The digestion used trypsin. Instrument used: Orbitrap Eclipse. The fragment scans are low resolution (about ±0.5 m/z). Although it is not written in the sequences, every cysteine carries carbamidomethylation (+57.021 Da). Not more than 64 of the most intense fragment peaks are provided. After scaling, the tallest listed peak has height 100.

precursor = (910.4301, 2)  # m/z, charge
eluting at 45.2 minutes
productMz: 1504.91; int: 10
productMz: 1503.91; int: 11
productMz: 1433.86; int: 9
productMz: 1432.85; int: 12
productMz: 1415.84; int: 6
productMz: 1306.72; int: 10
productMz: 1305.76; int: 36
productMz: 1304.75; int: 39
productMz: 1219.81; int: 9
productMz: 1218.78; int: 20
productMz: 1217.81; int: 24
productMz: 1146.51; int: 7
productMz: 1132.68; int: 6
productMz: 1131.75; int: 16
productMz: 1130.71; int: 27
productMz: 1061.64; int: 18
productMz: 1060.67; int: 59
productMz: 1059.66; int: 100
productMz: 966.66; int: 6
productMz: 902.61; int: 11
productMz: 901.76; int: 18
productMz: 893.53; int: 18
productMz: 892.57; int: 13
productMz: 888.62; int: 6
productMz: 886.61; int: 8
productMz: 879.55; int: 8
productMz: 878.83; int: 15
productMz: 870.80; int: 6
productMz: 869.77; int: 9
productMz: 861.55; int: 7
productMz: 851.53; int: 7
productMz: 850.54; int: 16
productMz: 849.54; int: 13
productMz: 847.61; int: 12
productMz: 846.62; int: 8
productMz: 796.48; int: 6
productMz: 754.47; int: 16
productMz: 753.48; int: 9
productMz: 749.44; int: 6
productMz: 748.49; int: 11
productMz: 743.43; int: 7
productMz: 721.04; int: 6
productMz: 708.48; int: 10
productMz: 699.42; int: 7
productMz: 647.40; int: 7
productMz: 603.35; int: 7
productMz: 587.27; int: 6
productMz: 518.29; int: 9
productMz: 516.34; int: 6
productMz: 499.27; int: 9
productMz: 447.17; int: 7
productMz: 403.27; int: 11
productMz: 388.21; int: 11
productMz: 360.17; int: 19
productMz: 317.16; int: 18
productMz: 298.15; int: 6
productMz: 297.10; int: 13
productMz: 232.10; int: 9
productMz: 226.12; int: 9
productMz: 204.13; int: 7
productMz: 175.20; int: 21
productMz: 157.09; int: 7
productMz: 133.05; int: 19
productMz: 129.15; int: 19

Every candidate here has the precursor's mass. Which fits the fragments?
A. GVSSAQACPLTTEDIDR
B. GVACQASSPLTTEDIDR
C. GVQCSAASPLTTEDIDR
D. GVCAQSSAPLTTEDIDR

(D)
The number of matched b and y ions is 9 for A, 15 for B, 11 for C and 17 for D.

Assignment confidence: high
Fragment assignments: {"1059.66": "y9", "1060.67": "y9 13C", "1304.75": "y12", "1305.76": "y12 13C", "1130.71": "y10", "1217.81": "y11", "175.20": "y1", "1218.78": "y11 13C", "129.15": "a2", "317.16": "b3", "901.76": "parent-H2O++", "1131.75": "y10 13C", "849.54": "y7", "1432.85": "y13", "403.27": "y3", "1503.91": "y14", "748.49": "y6", "388.21": "b4", "1504.91": "y14 13C", "499.27": "b5-NH3", "1433.86": "y13 13C", "518.29": "y4", "743.43": "b8-H2O", "603.35": "b6", "647.40": "y5", "1415.84": "y13-NH3", "516.34": "b5", "749.44": "y6 13C"}